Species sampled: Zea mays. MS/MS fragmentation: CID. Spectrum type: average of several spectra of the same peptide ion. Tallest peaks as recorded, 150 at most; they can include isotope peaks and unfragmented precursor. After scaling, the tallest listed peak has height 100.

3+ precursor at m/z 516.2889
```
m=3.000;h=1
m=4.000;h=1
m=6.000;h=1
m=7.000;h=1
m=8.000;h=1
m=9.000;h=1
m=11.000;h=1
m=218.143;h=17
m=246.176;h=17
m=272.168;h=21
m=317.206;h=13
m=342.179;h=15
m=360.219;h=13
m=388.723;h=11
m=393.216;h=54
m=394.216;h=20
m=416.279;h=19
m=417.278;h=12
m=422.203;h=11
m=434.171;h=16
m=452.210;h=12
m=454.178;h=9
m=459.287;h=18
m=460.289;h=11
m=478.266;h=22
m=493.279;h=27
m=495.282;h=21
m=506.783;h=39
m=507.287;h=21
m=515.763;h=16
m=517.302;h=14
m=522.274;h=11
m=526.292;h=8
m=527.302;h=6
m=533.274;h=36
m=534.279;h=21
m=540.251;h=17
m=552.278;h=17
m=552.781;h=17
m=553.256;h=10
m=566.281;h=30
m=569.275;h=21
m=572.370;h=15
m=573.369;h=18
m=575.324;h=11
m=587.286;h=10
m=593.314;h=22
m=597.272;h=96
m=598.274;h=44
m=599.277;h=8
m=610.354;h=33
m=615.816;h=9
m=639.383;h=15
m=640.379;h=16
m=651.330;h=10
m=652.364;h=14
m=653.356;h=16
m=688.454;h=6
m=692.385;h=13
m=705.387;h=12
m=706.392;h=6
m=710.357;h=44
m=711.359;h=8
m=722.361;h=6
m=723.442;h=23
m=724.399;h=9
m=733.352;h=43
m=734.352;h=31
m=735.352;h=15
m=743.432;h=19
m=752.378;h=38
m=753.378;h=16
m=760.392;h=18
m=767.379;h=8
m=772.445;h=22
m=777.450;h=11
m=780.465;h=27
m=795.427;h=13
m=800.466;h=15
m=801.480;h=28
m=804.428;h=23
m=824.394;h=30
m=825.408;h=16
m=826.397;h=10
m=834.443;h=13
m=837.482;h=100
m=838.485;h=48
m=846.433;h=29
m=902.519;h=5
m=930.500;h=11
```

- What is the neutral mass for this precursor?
  Applying (m/z − 1.00728) × 3 yields 1545.845 Da.

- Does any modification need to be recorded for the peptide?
  Yes, oxidation on M5.

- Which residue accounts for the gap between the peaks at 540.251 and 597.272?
  The observed gap, 57.021, agrees with the residue mass of glycine (G), 57.021.

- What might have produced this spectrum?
  1. HVGVM(ox)GLGGLGHVAVK 0.99

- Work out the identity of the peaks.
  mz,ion
837.482,y9
597.272,b6
393.216,b4
838.485,y9 13C
710.357,b7
598.274,b6 13C
533.274,b6-64
610.354,y6
566.281,b12^2
824.394,b9
780.465,y8
723.442,y7
534.279,b6-64 13C
569.275,a6
394.216,b4 13C
416.279,y4
760.392,b9-64
540.251,b5
246.176,y2
825.408,b9 13C
705.387,y15^2
930.500,b11-64
651.330,b14^2
826.397,b9 13C2
615.816,b13^2
767.379,b8
711.359,b7 13C
599.277,b6 13C2

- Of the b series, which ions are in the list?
  b4, b5, b6, b7, b8, b9, b12, b13 and b14.